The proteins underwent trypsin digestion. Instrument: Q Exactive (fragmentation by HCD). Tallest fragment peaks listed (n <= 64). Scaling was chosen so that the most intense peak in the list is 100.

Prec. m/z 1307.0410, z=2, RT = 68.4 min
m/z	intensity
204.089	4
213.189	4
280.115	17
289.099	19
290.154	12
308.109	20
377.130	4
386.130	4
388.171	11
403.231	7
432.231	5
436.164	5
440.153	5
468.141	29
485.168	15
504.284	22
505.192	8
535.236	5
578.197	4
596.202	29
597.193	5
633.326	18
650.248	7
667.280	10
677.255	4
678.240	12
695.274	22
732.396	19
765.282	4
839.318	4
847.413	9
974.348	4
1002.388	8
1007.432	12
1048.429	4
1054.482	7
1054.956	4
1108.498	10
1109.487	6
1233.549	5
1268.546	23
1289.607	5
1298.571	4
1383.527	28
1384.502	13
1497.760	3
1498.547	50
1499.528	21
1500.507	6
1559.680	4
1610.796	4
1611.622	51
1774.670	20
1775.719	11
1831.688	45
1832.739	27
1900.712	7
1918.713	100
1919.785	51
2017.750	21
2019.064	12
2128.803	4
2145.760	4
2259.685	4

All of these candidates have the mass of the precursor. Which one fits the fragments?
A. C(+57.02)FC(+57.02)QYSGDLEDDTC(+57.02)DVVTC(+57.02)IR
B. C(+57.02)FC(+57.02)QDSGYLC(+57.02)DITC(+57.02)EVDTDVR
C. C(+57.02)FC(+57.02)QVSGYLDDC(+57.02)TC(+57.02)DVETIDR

C(+57.02)FC(+57.02)QVSGYLDDC(+57.02)TC(+57.02)DVETIDR, labeled C.

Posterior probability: 99%
Peak identities: {"468.141": "b3", "596.202": "b4", "1383.527": "y11", "1268.546": "y10", "695.274": "b5", "504.284": "y4", "308.109": "b2", "732.396": "y6", "633.326": "y5", "280.115": "a2", "1007.432": "y8", "678.240": "b5-17", "290.154": "y2", "388.171": "int. C(+57.02)QV", "1108.498": "y9", "847.413": "y7", "1002.388": "b8", "403.231": "y3", "440.153": "a3", "535.236": "int. FC(+57.02)QV", "765.282": "b6-17", "677.255": "b5-18", "839.318": "b7", "578.197": "b4-18"}